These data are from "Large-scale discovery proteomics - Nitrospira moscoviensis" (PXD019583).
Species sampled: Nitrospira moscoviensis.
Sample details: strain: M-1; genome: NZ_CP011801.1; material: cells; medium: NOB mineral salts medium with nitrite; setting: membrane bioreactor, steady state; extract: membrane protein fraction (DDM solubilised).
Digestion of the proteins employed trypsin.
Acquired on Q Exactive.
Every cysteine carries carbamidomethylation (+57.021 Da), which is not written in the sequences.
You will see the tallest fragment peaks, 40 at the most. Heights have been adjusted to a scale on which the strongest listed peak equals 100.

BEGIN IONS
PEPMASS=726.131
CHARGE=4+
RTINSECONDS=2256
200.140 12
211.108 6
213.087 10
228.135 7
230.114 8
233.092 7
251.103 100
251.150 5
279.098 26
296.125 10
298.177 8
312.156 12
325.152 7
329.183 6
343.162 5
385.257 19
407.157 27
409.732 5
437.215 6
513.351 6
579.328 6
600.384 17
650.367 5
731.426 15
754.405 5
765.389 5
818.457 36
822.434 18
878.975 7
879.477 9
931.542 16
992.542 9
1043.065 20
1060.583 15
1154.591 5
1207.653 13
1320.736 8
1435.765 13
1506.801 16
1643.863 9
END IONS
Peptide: DYQVDPVTGAVLHADLFEISMSKPIR
Chance of being right: 99%
Monoisotopic mass: 2900.4742 Da
Cleavages seen: 17 of 25
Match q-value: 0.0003
Protein match: Large ribosomal subunit protein bL25 (rplY, A0A0K2G7Z5)
Precursor neutral mass: 2900.495 Da
Ion assignments: 200.140 = internal QV-CO; 213.087 = internal DP; 228.135 = internal QV; 230.114 = internal TGA; 251.103 = a2+; 251.150 = internal LH; 279.098 = b2+; 298.177 = internal PVT; 312.156 = internal VDP; 329.183 = internal VTGA; 343.162 = internal QVD; 385.257 = y3+; 407.157 = b3+; 409.732 = y7++; 437.215 = internal LHAD; 513.351 = y4+; 600.384 = y5+; 731.426 = y6+; 818.457 = y7+; 822.434 = y14++; 878.975 = y15++; 879.477 = y15++ isotope; 931.542 = y8+; 992.542 = y18++; 1043.065 = y19++; 1060.583 = y9+; 1207.653 = y10+; 1320.736 = y11+; 1435.765 = y12+; 1506.801 = y13+; 1643.863 = y14+